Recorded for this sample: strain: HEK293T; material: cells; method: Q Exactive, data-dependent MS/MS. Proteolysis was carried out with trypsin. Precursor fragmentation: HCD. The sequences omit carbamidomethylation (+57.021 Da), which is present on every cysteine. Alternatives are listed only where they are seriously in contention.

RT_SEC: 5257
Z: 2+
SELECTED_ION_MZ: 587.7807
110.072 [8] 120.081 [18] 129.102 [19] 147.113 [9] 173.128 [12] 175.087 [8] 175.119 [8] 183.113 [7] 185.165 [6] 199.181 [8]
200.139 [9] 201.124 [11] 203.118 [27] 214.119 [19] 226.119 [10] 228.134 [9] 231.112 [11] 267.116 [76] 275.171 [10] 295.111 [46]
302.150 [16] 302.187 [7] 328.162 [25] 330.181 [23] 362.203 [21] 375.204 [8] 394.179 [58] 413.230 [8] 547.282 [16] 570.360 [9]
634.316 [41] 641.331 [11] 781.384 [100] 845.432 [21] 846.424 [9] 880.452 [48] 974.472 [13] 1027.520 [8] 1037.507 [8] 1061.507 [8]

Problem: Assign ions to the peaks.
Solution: 781.384 is y8, 267.116 is a2, 394.179 is b3, 880.452 is y9, 295.111 is b2, 634.316 is y7, 330.181 is b3-CH4SO, 362.203 is y4, 129.102 is y1-H2O, 120.081 is imm F, 547.282 is y6, 231.112 is b2-CH4SO, 201.124 is y2-NH3, 275.171 is y3, 147.113 is y1, 200.139 is y2-H2O, 1027.520 is y10

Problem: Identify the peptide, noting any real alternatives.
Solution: M[Oxidation]FVFSGQSGAK (99%)

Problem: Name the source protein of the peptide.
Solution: Leucine-zipper-like transcriptional regulator 1 (LZTR1, Q8N653), residues 240 to 250.

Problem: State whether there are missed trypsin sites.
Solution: No site was missed.

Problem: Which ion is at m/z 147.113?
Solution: For m/z 147.113, the assignment is y1: the last residue (K), charge 1+.

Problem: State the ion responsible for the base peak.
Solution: m/z 781.384 represents y8, namely the last 8 residues (FSGQSGAK), charge 1+.